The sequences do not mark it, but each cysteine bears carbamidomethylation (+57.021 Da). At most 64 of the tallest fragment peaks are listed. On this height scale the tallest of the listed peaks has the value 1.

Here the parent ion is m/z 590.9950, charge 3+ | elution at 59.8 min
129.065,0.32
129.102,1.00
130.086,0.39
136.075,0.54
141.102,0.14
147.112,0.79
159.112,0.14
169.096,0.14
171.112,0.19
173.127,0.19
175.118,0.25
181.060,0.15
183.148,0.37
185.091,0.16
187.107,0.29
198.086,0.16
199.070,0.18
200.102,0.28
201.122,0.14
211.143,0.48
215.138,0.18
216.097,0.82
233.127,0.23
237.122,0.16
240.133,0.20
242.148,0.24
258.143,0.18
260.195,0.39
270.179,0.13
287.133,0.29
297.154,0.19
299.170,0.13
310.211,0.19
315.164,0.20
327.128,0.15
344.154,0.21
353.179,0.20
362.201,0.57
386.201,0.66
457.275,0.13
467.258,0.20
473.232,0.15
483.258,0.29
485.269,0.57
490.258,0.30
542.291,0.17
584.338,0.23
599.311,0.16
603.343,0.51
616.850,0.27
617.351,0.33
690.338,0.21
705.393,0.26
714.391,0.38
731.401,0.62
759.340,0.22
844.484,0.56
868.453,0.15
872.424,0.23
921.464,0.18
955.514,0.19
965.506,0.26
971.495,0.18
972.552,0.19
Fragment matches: 147.112 is y1 +K, 362.201 is y3 +SQ, 490.258 is y4 +Q, 603.343 is y5 +L, 731.401 is y6 +Q, 844.484 is y7 +L, 187.107 is b2 +VS, 315.164 is b3 +Q, 386.201 is b4 +A, 485.269 is b5 +V, 584.338 is b6 +V, 129.102 is y1-18, 130.086 is y1-17, 258.143 is y2-17, 473.232 is y4-17, 237.122 is y4-17(2+), 955.514 is y8-17, 542.291 is y9-17(2+), 169.096 is b2-18, 297.154 is b3-18, 467.258 is b5-18, 159.112 is a2, 457.275 is a5, 171.112 is internal AV, 198.086 is internal SQ-18, 200.102 is internal QA, 216.097 is internal SQ, 242.148 is internal QL, 270.179 is internal AVV, 287.133 is internal SQA, 299.170 is internal QAV, 344.154 is internal SQQ
Proposed sequence: VSQAVVSQQLQLQSQK, firm
Mods: none; Monoisotopic mass: 1769.9636 Da; Mass error: -0.2 ppm; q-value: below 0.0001; Organism: Sparus aurata; Order not fixed by the main ion series: V1-S2, S7-Q9, S14-Q15

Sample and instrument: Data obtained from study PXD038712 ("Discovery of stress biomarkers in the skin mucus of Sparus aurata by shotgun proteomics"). The sample was taken from Sparus aurata. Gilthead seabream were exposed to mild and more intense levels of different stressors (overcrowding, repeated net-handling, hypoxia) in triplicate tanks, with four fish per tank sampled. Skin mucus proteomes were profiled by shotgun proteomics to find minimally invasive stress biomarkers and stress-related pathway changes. The sample: material: skin mucus; treatment: hypoxia. Protease for the digest: trypsin. MS used: Q Exactive.